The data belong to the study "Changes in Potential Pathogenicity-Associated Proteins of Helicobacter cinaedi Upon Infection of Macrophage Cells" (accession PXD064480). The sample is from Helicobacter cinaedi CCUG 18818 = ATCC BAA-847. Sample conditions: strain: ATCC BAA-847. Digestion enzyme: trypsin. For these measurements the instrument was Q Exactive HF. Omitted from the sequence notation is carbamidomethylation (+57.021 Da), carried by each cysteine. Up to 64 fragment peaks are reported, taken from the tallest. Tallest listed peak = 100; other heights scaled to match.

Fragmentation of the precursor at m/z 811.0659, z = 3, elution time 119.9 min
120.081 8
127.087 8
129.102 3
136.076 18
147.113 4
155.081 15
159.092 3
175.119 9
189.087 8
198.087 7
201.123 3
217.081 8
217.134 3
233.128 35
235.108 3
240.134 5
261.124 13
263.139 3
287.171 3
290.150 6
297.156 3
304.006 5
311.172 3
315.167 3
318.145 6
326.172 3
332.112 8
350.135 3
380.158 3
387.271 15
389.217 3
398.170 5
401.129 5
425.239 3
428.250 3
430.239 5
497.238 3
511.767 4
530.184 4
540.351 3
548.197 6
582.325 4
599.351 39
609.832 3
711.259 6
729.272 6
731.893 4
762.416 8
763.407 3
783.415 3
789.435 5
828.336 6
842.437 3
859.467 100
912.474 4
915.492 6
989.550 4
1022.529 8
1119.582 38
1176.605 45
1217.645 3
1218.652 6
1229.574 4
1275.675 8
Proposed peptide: SEDSFYVLGSAVGPYPYPDLVR (almost certain, 99%)
Calculated mass: 2430.1743 Da
Share of listed intensity explained: 82%
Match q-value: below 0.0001
Source protein: Tryptophan synthase beta chain (trpB, A0ABN0BAS4)
Position in protein: 192-213
Ion assignments:
120.081,imm. F
127.087,int. GP-CO
136.076,imm. Y
155.081,int. GP
175.119,y1
189.087,a2
217.081,b2
233.128,int. PY-CO
235.108,int. SF
261.124,int. PY
263.139,int. YV
315.167,int. GSAV
318.145,int. GPY
326.172,int. PDL
332.112,b3
350.135,int. DSF
380.158,int. SFY-H2O
387.271,y3
398.170,int. SFY
401.129,b4-H2O
425.239,int. PDLV
430.239,y7++
497.238,int. SFYV
511.767,y8++
548.197,b5-H2O
582.325,y5-NH3
599.351,y5
711.259,b6-H2O
729.272,b6
762.416,y6
828.336,b7
842.437,y7-NH3
859.467,y7
1022.529,y8
1119.582,y9
1176.605,y10
1275.675,y11